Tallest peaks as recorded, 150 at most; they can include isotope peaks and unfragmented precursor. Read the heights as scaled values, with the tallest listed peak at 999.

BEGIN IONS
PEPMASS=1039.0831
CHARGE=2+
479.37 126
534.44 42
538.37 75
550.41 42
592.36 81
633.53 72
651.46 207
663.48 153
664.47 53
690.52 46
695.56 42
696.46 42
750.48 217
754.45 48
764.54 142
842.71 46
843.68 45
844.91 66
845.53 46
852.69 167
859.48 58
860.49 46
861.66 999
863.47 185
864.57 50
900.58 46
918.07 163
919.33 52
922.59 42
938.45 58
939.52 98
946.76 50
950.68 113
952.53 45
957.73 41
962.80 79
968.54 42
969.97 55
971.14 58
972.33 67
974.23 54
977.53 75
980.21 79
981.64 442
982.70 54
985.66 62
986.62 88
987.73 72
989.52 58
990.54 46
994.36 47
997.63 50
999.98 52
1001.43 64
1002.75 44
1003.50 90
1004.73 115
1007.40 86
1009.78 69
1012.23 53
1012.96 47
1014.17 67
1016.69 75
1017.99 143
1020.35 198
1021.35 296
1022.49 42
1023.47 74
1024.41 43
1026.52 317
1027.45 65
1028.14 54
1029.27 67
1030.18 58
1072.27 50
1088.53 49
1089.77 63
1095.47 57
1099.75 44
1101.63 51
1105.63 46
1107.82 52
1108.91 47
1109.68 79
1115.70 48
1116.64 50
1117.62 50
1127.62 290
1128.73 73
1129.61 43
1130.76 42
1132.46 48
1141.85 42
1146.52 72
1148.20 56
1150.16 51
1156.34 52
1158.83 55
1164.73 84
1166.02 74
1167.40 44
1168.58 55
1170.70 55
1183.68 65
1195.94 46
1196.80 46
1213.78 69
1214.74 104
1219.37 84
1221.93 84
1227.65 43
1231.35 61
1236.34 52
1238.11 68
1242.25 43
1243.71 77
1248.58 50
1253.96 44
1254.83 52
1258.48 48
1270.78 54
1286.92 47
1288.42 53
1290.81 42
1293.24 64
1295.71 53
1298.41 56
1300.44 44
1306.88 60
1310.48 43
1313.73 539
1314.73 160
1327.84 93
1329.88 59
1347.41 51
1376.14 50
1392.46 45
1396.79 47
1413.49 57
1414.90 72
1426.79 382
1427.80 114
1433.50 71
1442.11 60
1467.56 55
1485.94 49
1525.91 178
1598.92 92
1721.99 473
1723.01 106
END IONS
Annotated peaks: 479.37 -> y5; 534.44 -> b5-H2O; 592.36 -> y6; 633.53 -> b6-H2O; 651.46 -> b6; 663.48 -> y7; 664.47 -> y7 isotope; 750.48 -> y8; 764.54 -> b7; 845.53 -> y9-H2O; 852.69 -> y16-H2O++; 861.66 -> y16++; 863.47 -> y9; 864.57 -> y9 isotope; 918.07 -> y17++; 922.59 -> a8; 950.68 -> b8; 1026.52 -> y10; 1027.45 -> y10 isotope; 1109.68 -> y11-H2O; 1127.62 -> y11; 1128.73 -> y11 isotope; 1196.80 -> b10-H2O; 1214.74 -> b10; 1295.71 -> y12-H2O; 1313.73 -> y12; 1314.73 -> y12 isotope; 1327.84 -> b11; 1396.79 -> b12-H2O; 1414.90 -> b12; 1426.79 -> y13; 1427.80 -> y13 isotope; 1485.94 -> b13; 1525.91 -> y14; 1598.92 -> b14; 1721.99 -> y16; 1723.01 -> y16 isotope
Top hit: ELIPVVIWTYLSALSTSGK, probability 0.99
Intensity explained: 46%; Bond coverage: 12 of 18; Measured neutral mass: 2076.152 Da

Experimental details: Source species: Magallana gigas. Experimental condition: material: gill mitochondria; extract: phosphoprotein-enriched mitochondrial proteins. The proteins underwent trypsin digestion. Fragment tolerance: 0.5 m/z.